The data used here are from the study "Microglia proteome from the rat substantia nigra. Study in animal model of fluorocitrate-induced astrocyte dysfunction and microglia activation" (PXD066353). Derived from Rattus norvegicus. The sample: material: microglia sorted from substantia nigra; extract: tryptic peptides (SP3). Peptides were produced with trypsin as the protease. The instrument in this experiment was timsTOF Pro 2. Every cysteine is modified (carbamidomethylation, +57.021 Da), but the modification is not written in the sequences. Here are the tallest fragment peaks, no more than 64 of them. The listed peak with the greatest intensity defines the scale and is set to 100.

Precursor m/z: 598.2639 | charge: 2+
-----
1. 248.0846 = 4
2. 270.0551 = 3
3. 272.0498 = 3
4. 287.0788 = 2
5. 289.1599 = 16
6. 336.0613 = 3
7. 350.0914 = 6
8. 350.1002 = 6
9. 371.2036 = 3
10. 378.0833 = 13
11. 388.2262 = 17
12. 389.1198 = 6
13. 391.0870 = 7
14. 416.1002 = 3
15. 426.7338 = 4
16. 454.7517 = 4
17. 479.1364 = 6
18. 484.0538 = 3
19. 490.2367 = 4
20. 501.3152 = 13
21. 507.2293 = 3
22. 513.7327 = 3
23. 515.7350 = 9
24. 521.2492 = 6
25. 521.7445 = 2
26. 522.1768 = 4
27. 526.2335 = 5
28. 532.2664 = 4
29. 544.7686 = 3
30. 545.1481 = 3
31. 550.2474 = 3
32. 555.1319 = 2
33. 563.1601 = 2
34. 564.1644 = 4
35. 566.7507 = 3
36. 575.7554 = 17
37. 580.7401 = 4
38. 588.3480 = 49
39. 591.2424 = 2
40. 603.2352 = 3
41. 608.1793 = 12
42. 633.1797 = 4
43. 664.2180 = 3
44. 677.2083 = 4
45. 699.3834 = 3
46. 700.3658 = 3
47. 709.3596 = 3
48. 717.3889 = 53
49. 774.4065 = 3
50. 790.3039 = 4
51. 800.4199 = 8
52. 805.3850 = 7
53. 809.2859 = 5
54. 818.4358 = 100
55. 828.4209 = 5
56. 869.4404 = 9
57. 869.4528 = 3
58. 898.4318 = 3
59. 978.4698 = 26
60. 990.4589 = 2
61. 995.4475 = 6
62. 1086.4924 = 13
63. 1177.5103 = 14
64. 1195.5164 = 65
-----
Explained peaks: 289.1599 [y2]; 501.3152 [y4]; 588.3480 [y5]; 608.1793 [b5]; 515.7350 [y9-18(2+)]; 677.2083 [b6-18]; 1195.5164 [parent]
Hits:
- M[+15.9949]GENCSVLNR [fairly confident]
- M[+15.9949]GENCSLVNR [doubtful]
These differ by one swap of neighbours.
Mods: oxidation on M1 | Monoisotopic mass: 1194.5121 Da | Error: +0.9 ppm | Bond coverage: 3 of 9 | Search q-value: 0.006 | Observed mass: 1194.513 Da | Residues the ladder does not order: M1-C5, V7-L8, N9-R10